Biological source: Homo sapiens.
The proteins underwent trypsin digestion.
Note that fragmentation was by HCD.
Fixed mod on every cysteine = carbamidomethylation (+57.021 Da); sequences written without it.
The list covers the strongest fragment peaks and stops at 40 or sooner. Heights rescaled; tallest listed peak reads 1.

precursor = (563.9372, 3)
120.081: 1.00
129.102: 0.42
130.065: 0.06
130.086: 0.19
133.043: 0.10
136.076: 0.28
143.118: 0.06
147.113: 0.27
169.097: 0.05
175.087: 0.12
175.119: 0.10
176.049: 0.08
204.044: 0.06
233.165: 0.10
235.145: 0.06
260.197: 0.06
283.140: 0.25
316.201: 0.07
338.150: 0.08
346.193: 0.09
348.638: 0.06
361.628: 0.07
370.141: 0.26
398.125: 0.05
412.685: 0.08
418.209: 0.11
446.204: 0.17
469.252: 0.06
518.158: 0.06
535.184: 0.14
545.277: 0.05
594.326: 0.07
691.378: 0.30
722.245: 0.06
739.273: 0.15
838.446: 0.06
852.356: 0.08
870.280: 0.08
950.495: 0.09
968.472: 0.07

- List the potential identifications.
  [+43.0058]-CHGHFGLFPANYVK - firm

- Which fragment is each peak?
  120.081 (Imm-F), 129.102 (y1-H2O+), 130.086 (y1-NH3+), 133.043 (Imm-C(cam)), 136.076 (Imm-Y), 147.113 (y1+), 169.097 (int. PA), 176.049 (a1+), 204.044 (b1+), 283.140 (int. PAN), 346.193 (y6++), 370.141 (b6++), 398.125 (b3+), 446.204 (int. PANY), 535.184 (b4+), 594.326 (y5+), 691.378 (y6+), 739.273 (b6+), 838.446 (y7+), 852.356 (b7+)

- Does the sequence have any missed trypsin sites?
  Zero missed sites.

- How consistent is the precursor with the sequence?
  Against the calculated m/z of 563.9367, the error is +0.9 ppm.

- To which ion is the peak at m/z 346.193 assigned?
  The peak at m/z 346.193 comes from y6++, that is, the last 6 residues (PANYVK), charge 2+.